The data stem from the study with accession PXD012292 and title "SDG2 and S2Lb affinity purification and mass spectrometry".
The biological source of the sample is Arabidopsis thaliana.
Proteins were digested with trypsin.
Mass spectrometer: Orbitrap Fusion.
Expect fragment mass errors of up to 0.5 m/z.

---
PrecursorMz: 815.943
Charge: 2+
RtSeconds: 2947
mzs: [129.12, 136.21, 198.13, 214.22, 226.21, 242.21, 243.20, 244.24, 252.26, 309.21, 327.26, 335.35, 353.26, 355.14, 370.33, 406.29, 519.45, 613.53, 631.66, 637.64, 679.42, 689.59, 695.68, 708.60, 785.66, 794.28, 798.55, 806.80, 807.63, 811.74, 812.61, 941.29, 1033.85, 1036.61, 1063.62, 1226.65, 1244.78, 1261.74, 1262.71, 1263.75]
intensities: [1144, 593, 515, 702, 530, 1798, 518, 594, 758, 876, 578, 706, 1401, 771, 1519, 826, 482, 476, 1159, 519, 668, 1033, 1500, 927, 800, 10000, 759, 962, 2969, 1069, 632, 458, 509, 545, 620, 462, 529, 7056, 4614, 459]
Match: (+26.02)-TNKPQFQEIIASTK
Probability correct: 35%
Lower-ranked matches: none close
Precursor neutral mass: 1629.871 Da
Peak labels: 129.12 y1-H2O+; 214.22 a2+; 242.21 b2+; 335.35 y3+; 353.26 b3-NH3+; 370.33 b3+; 406.29 y4+; 519.45 y5+; 613.53 b10++; 631.66 y11++; 695.68 y12++; 806.80 p-H2O++; 1036.61 y9+; 1244.78 y11-NH3+; 1261.74 y11+; 1262.71 y11+ M+1